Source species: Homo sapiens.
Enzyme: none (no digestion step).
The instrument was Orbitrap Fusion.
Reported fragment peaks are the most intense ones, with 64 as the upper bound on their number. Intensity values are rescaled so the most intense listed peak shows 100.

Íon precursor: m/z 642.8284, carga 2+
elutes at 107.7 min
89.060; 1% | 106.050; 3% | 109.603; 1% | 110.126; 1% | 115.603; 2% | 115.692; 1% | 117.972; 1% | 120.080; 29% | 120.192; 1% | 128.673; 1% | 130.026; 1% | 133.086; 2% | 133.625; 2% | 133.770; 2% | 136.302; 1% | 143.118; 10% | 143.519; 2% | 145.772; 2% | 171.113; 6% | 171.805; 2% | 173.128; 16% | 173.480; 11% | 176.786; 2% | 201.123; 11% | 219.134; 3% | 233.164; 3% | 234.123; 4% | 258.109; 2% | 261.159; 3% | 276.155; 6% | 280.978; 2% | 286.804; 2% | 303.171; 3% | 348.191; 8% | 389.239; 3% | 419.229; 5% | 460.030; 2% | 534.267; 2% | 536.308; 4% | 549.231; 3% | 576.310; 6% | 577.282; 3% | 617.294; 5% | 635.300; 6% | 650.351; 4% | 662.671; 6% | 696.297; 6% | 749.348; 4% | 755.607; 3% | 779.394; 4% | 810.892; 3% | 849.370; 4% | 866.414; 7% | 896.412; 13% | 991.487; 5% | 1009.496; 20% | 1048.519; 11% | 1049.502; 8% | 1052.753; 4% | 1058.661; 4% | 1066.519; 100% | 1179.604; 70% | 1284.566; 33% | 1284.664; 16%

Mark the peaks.
mz,ion
106.050,y1
219.134,y2
276.155,y3
389.239,y4
536.308,y5
650.351,y6
779.394,y7
201.123,b2
348.191,b3
419.229,b4
635.300,b6
749.348,b7
896.412,b8
1009.496,b9
1066.519,b10
1179.604,b11
617.294,b6-H2O
991.487,b9-H2O
1048.519,b10-H2O
1049.502,b10-NH3
173.128,a2
143.118,int(LG-CO)
171.113,int(LG)
233.164,int(LF-CO)
261.159,int(LF)
120.080,Imm-F

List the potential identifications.
SLFASENFLGIS (0.99)

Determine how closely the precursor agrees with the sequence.
Error +1.9 ppm vs. calculated m/z 642.8272.

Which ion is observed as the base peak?
m/z 1066.519 is identified as b10, representing the first 10 residues (SLFASENFLG), charge 1+.

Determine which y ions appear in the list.
y1, y2, y3, y4, y5, y6 and y7.

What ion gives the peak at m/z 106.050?
What appears at m/z 106.050 is y1, namely the last residue (S), charge 1+.